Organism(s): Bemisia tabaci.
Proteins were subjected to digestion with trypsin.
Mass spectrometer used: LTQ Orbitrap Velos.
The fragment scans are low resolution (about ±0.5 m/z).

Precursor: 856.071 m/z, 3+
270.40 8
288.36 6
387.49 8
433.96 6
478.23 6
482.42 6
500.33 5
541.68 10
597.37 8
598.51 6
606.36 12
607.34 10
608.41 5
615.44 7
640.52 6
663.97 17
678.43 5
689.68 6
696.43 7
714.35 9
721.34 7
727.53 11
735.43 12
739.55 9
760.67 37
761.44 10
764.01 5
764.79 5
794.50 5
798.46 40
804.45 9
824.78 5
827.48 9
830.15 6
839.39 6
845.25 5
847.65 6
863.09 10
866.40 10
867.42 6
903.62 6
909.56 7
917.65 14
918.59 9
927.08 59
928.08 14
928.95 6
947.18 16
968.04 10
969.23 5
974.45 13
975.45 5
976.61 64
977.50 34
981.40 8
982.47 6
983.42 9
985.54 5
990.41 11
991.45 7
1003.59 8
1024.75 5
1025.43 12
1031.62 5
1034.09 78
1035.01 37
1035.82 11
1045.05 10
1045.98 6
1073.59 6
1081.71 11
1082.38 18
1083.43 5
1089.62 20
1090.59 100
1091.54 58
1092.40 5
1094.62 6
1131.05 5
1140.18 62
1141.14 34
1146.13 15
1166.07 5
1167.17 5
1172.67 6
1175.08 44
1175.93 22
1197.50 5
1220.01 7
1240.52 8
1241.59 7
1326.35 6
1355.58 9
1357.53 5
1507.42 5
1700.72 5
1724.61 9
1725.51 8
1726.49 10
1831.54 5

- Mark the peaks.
  y(18)^2+	1090.59
y(17)^2+	1034.09
y(16)^2+	976.61
y(19)^2+	1140.18
y(15)^2+	927.08
b(20)^2+	1175.08
y(20)^3+	798.46
y(19)^3+	760.67
y(9)	1082.38
y(11)^2+	663.97
y(10)^2+	606.36
y(17)-NH3^2+ or y(17)-H2O^2+	1025.43
y(6)	735.43
y(18)^3+	727.53
y(18)-H2O^2+	1081.71
y(9)^2+	541.68
b(18)^2+	1045.05
y(14)^2+	863.09
y(7)	866.40
y(14)	1724.61
b(7)	714.35
y(21)^3+	827.48
b(12)	1355.58
b(6)-H2O	597.37
b(11) or y(21)^2+	1240.52
y(14) 13C	1725.51
y(8)	981.40
b(7)-H2O	696.43
y(12)^2+	721.34
b(6)	615.44
y(4)	478.23
y(7) 13C	867.42
y(8) 13C	982.47
b(12)^2+	678.43
b(5)	500.33
y(9) 13C	1083.43
b(15)	1700.72
y(19)-H2O^2+	1131.05
b(20)-H2O^2+	1166.07

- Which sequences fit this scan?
  SSIVLDVKPWDDETDMKEMEAK
Match probability: 99%